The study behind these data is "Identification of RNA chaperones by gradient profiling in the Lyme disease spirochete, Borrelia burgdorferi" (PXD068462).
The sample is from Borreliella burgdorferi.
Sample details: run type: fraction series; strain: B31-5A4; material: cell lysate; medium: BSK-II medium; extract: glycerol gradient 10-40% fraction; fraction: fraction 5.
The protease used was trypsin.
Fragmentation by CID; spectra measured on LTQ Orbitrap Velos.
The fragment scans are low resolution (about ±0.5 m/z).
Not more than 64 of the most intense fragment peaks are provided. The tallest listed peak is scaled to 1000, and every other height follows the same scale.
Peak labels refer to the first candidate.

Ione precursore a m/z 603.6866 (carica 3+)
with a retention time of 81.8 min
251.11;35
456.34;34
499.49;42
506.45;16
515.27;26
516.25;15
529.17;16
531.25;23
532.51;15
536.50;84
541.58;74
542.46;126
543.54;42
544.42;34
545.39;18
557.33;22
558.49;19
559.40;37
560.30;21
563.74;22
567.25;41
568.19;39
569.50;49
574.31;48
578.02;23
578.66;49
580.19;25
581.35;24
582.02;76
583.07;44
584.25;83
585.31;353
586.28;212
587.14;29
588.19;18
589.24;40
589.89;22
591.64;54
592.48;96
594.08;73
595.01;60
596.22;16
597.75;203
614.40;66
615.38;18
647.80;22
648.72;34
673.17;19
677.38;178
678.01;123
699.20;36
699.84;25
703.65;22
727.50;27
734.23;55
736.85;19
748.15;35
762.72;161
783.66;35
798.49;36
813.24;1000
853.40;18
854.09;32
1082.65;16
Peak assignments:
- 456.34: b5
- 499.49: y10^2+
- 515.27: y5
- 536.50: y17-H2O^3+
- 563.74: y11^2+
- 592.48: y12^2+
- 597.75: precursor-H2O^3+
- 614.40: y6
- 615.38: y6 13C
- 677.38: y14^2+
- 727.50: y7
- 734.23: y15^2+
- 748.15: b16^2+
- 762.72: y16^2+
- 783.66: b17^2+
- 798.49: y8
- 813.24: y17^2+
- 1082.65: b12
Ranked matches:
#1 AITGLGLGEAKALVEAAPK - almost certain, 99%
Monoisotopic mass: 1808.0407 Da
Error: -1.5 ppm
Species: Borreliella burgdorferi
Observed mass: 1808.038 Da
Order taken from the database: A1-I2, G6-L7, A10-K11, E15-A16, P18-K19